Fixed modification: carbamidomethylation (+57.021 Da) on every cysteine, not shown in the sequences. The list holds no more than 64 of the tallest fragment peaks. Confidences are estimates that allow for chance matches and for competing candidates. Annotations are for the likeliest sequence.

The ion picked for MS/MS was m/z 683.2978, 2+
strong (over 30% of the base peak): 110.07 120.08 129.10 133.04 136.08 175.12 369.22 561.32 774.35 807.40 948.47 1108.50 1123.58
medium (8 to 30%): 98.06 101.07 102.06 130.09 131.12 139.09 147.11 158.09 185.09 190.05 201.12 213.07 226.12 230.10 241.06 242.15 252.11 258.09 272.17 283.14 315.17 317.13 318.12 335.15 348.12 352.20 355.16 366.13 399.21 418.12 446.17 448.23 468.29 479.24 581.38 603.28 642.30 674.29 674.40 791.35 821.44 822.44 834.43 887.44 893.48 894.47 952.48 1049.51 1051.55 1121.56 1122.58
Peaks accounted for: 175.12 y1 +R, 335.15 y2 +C, 448.23 y3 +I, 561.32 y4 +L, 674.40 y5 +L, 834.43 y6 +C, 948.47 y7 +N, 1108.50 y8 +C, 603.28 y9++ +P, 258.09 b2 +CP, 418.12 b3 +C, 158.09 y1-NH3, 318.12 y2-NH3, 133.04 a1, 230.10 a2, 674.29 precursor-H2O++
Putative peptide: CPCNCLLICR (confidence 99%)
Mods: only the fixed ones; Formula: C53H92N18O16S4; Calculated mass: 1364.5822 Da; Error: -0.8 ppm; Explained intensity: 27%; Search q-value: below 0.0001; Measured neutral mass: 1364.581 Da; Order not fixed by the main ion series: none

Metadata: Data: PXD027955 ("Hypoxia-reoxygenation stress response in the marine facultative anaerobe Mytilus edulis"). Taxonomy: Mytilus edulis. Experimental condition: material: digestive gland mitochondria; extract: phosphoprotein enrichment; treatment: hypoxia-reoxygenation (10 min anoxia, 15 min reoxygenation). Proteins were cut into peptides with trypsin. Tandem mass spectra were obtained on Q Exactive.